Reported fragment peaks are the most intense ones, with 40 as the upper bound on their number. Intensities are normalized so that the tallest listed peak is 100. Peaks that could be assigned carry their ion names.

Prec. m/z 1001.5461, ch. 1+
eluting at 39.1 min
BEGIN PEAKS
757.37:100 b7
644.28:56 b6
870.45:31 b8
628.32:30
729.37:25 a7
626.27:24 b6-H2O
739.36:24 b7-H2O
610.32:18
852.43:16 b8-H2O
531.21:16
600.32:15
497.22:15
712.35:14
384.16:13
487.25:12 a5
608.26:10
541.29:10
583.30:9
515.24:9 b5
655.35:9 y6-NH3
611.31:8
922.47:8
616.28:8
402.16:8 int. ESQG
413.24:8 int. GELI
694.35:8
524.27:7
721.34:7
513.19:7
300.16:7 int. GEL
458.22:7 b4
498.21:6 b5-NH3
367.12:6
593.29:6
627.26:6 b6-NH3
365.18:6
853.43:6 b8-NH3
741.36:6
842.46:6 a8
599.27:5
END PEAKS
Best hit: IESQGELIL
Match confidence: good
Alternatives: TLNEGLELL, speculative
Elemental formula: C44H76N10O16; Mass error: -5.2 ppm; Share of listed intensity explained: 61%; Bond coverage: 5 of 8; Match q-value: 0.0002; Protein: Triple functional domain protein (TRIO, O75962); Residues: 1480-1488; Precursor neutral mass: 1000.539 Da; Order not fixed by the main ion series: I1-Q4

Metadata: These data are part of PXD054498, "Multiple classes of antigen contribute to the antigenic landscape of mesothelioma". The sample under study is from Homo sapiens. The sample: material: pleural effusion cells; clinical group: epithelioid malignant pleural mesothelioma; extract: HLA class I peptides (W6/32 immunoprecipitation). No digest: the peptides were measured without adding a protease. The mass spectrometer used for acquisition was Bruker Daltonics timsTOF series.